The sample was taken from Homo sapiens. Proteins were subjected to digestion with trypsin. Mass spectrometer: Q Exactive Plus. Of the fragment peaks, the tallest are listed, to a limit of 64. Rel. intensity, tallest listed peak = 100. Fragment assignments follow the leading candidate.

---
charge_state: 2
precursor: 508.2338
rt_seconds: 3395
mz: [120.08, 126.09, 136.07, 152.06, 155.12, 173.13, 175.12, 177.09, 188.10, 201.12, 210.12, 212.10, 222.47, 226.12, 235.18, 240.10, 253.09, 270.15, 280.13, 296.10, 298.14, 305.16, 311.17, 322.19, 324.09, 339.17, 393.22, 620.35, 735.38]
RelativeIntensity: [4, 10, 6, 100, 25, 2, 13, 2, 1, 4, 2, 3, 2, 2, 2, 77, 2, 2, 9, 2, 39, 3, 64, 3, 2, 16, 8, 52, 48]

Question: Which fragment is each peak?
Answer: 175.12 (y1), 322.19 (y2), 393.22 (y3), 620.35 (y5), 735.38 (y6), 305.16 (y2-NH3), 298.14 (b3-H3PO4), 253.09 (a2), 120.08 (F immonium)

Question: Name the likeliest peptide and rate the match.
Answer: S(ph)LDINAFR, almost certain

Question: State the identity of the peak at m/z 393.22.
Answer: It is y3 at m/z 393.22: the last 3 residues (AFR), charge 1+.

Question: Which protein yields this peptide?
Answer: Stromal membrane-associated protein 2 (SMAP2, Q8WU79), residues 127 to 134.

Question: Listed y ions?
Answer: y1, y2, y3, y5 and y6.